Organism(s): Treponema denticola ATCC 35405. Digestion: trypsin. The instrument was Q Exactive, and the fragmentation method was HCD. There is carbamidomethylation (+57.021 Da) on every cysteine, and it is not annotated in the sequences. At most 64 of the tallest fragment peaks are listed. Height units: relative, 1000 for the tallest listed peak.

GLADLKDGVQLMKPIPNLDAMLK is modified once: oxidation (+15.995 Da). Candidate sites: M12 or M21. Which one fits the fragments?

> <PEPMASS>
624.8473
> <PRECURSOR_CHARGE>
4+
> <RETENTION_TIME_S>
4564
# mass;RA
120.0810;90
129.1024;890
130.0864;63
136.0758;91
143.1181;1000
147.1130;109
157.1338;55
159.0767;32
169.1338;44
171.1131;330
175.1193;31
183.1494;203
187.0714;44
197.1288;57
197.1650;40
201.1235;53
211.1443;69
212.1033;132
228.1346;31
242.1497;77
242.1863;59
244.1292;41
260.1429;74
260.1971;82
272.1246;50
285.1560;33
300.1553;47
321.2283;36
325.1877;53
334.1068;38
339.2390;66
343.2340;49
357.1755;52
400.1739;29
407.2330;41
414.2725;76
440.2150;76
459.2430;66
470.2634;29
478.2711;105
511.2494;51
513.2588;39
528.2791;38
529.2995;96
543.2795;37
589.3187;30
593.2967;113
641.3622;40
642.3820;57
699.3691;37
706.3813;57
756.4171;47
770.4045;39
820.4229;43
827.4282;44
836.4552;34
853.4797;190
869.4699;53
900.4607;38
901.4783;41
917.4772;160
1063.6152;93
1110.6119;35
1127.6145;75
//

Modification at M21 explains y4 at 478.2711, y5 at 593.2967 and y8 at 917.4772; modification at M12 does not. The modified site is M21, giving GLADLKDGVQLMKPIPNLDAM(+15.99)LK.

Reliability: high, 99%
Labelled peaks: a2 143.1181; y1-H2O 129.1024; b2 171.1131; internal PI-CO 183.1494; y8-CH4SO 853.4797; y8 917.4772; internal PN 212.1033; y5 593.2967; y1 147.1130; y4 478.2711; y5-CH4SO 529.2995; y10-CH4SO 1063.6152; y2 260.1971; b3 242.1497; internal PNLD 440.2150; y4-CH4SO 414.2725; y10 1127.6145; internal MK 260.1429; internal PI 211.1443; internal KPI 339.2390; y8 2+ 459.2430; y1-NH3 130.0864; y2-H2O 242.1863; y6-CH4SO 642.3820; y6 706.3813; b9 869.4699; internal IPN 325.1877; b4 357.1755; internal PNLDA 511.2494; internal DGV 272.1246; y3-CH4SO 343.2340; internal LAD 300.1553; internal AD 187.0714; y7 820.4229; internal KD 244.1292; y3 407.2330; b8 770.4045; internal DAM(+15.99) 334.1068; b11 1110.6119; internal GVQ 285.1560; internal AD-CO 159.0767; internal VQ 228.1346; b5 470.2634